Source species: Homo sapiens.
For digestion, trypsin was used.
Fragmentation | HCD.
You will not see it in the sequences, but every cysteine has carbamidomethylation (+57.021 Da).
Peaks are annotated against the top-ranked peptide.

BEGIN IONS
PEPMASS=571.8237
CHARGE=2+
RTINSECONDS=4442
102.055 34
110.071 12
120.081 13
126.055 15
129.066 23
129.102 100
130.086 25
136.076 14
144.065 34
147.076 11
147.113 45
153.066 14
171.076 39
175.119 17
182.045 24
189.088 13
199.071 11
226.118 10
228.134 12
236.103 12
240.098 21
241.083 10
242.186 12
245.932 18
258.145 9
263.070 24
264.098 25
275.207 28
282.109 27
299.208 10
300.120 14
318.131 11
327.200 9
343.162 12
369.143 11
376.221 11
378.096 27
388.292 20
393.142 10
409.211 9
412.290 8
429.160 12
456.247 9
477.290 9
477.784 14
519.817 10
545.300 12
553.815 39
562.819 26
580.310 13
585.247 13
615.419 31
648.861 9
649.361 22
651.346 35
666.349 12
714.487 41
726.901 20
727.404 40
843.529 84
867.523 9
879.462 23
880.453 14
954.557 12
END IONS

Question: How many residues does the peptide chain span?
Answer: Peptide length = 9 residues.

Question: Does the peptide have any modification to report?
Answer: Yes, it has acetylation on the N-terminus.

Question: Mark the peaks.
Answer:
mz,ion
147.113,y1
275.207,y2
388.292,y3
615.419,y5
714.487,y6
843.529,y7
300.120,b2
429.160,b3
129.102,y1-H2O
130.086,y1-NH3
954.557,y8-NH3
477.290,y8-H2O 2+
477.784,y8-NH3 2+
282.109,b2-H2O
144.065,a1
562.819,p-H2O 2+
343.162,internal-EVN
456.247,internal-EVNI
102.055,imm(E)

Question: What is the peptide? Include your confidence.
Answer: [+42.0106]-EQEVNILKK
ID confidence: 0.99

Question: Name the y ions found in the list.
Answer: y1, y2, y3, y5, y6 and y7.